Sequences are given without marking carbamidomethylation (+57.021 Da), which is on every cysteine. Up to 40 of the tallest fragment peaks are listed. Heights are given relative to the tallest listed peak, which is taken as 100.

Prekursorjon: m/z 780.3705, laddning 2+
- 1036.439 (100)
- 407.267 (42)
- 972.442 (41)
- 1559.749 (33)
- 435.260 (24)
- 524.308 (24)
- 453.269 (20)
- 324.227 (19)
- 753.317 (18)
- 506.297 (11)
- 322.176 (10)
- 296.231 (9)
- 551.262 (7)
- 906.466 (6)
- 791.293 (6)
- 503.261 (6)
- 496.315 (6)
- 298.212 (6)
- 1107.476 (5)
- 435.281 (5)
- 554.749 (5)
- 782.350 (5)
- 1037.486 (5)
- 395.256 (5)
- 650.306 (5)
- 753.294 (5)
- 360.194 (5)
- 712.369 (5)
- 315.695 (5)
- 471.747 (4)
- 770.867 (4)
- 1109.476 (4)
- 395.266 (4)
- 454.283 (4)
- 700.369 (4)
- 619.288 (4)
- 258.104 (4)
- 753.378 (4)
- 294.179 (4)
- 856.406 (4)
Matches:
- EPLLAPADSDTM(ox)AGR 90%
Mass error: -2.1 ppm
Backbone bonds with an ion: 4 of 14
Precursor neutral mass: 1558.726 Da
Stretches of unproven order: E1-L4, P6-D8, S9-D10, T11-R15
Peak annotations: 1036.439 = y10, 972.442 = y10-CH4SO, 1559.749 = precursor, 435.260 = b4-H2O, 524.308 = b5, 453.269 = b4, 324.227 = PLL internal, 753.317 = y7, 506.297 = b5-H2O, 322.176 = b3-H2O, 551.262 = y5, 496.315 = a5, 298.212 = LLA internal, 1107.476 = y11, 395.266 = PLLA internal

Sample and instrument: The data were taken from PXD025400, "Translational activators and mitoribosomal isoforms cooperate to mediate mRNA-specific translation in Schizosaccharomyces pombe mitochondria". The sample material stems from Schizosaccharomyces pombe 927. Recorded for this sample: material: mitochondria; extract: anti-cMyc immunoprecipitate. Protease: trypsin. The data come from timsTOF Pro.